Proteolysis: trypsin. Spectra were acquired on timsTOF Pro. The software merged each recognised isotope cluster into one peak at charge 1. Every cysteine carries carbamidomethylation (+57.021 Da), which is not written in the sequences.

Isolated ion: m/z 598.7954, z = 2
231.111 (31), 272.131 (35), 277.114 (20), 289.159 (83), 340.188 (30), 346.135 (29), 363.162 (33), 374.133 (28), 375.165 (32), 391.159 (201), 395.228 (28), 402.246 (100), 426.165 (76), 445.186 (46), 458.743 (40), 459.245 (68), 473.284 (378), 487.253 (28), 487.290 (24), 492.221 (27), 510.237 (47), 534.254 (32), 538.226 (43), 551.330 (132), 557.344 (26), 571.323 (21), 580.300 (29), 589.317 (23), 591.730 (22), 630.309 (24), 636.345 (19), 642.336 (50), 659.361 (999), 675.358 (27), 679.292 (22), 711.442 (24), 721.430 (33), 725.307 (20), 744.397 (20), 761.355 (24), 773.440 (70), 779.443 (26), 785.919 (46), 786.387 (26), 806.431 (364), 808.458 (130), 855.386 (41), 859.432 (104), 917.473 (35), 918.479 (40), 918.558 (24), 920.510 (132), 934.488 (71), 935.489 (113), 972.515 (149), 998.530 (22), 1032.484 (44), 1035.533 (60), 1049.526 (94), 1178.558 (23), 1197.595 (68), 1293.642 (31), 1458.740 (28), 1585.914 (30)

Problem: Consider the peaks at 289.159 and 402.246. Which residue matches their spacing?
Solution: For a gap of 113.087, the match is leucine or isoleucine (L/I), with residue mass 113.084.

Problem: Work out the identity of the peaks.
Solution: y2+ +NR 289.159 | y3+ +I 402.246 | y4+ +A 473.284 | y5+ +W 659.361 | y6+ +F 806.431 | y7+ +Q 934.488 | y8+ +D 1049.526 | b3+ +FDQ 391.159 | b4+ +F 538.226 | y2-NH3+ 272.131 | y5-NH3+ 642.336 | y7-NH3+ 917.473 | y8-NH3+ 1032.484 | b3-NH3+ 374.133 | a3+ 363.162 | a4+ 510.237 | y7-NH3+ M+1 918.479

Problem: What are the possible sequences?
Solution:
  FDQFWAINR 99%